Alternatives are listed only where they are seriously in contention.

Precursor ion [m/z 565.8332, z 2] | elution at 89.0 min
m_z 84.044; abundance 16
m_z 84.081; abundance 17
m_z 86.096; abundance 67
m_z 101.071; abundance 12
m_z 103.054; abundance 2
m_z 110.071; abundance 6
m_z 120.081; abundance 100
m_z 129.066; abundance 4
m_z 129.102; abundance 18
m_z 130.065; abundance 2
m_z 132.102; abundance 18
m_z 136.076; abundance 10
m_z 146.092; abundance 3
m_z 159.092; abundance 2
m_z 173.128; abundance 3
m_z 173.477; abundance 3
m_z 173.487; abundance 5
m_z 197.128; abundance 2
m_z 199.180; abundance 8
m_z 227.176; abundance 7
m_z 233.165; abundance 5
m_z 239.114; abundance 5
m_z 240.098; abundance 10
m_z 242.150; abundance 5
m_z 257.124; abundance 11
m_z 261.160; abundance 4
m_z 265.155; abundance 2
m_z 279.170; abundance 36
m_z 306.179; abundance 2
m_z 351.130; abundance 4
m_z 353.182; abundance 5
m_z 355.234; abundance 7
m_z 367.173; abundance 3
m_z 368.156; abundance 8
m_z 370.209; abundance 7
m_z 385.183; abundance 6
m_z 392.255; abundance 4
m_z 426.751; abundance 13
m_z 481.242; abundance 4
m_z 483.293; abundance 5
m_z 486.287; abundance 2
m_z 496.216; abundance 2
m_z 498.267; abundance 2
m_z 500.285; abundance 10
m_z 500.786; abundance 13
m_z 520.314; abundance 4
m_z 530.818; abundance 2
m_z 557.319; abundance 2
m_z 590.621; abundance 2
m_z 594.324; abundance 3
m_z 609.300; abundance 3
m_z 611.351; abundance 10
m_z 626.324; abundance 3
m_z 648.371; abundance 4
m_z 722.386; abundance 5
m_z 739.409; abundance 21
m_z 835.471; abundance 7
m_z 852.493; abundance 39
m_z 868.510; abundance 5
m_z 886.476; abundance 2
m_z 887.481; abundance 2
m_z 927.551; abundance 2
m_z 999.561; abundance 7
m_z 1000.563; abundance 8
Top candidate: ILQQQQLFL - low; LLQQQQLFL - very low
The I/L forms fit the peaks equally well.
Peak assignments under the best match:
  84.044 immonium Q-NH3
  86.096 immonium L/I
  101.071 immonium Q
  120.081 immonium F
  132.102 y1
  199.180 a2
  227.176 b2
  242.150 internal LQ
  257.124 internal QQ
  261.160 y2-H2O
  279.170 y2
  355.234 b3
  370.209 internal LQQ
  385.183 internal QQQ
  392.255 y3
  483.293 b4
  498.267 internal LQQQ
  520.314 y4
  557.319 prec-NH3++
  594.324 b5-NH3
  611.351 b5
  648.371 y5
  722.386 b6-NH3
  739.409 b6
  835.471 b7-NH3
  852.493 b7
  999.561 b8
  1000.563 b8 13C

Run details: The sample originates from Homo sapiens. Experimental condition: run type: fraction series; strain: SK-N-MC expressing HLA-A*02:01; material: cells; health: Ewing sarcoma; treatment: interferon gamma; dose: 100 IU/mL; time: 24 h; extract: HLA class I peptides (bb7.2 immunoprecipitation); fraction: 6. The peptides went into the measurement without being digested by a protease. Mass spectrometer: Orbitrap Fusion. Fragmentation method: HCD.